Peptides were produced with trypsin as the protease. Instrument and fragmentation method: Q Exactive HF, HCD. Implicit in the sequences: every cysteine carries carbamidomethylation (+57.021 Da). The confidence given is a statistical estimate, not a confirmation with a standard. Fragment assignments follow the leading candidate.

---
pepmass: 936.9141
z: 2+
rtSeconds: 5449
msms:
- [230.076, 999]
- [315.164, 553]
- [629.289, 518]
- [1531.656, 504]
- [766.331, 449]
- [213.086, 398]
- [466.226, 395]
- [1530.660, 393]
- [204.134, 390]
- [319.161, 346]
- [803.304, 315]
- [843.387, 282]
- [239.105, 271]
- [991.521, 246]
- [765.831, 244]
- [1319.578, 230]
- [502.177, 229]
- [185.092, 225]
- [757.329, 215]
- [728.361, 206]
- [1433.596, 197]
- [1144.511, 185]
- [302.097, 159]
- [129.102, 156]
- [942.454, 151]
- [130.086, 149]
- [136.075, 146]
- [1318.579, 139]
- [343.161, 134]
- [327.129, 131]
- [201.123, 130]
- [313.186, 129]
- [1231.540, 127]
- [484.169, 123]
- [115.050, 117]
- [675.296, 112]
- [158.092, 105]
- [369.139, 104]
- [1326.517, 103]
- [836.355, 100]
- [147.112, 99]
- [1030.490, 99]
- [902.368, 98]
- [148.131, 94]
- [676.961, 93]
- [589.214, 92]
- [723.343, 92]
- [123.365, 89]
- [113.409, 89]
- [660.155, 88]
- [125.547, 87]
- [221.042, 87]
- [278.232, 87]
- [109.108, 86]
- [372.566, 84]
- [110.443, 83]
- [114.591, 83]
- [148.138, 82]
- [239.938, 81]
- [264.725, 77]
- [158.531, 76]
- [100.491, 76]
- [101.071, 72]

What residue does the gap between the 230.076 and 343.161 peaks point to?
The residue mass of leucine or isoleucine (L/I) is 113.084, which matches the gap of 113.085.

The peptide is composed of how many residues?
The peptide is 18 residues long.

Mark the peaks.
147.112 y1 +K, 204.134 y2 +G, 319.161 y3 +D, 466.226 y4 +F, 629.289 y5 +Y, 728.361 y6 +V, 843.387 y7 +D, 942.454 y8 +V, 1144.511 y10 +DS, 1231.540 y11 +S, 1318.579 y12 +S, 1433.596 y13 +D, 1530.660 y14 +P, 765.831 y14²⁺, 115.050 b2 +GG, 230.076 b3 +D, 343.161 b4 +L, 129.102 y1-H2O, 130.086 y1-NH3, 315.164 a4, 185.092 int PD-CO, 213.086 int PD, 502.177 int PDSSD, 136.075 immonium Y, 766.331 y14²⁺ isotope, 1531.656 y14 isotope

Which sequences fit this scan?
1. GGDLPDSSDSVDVYFDGK 99%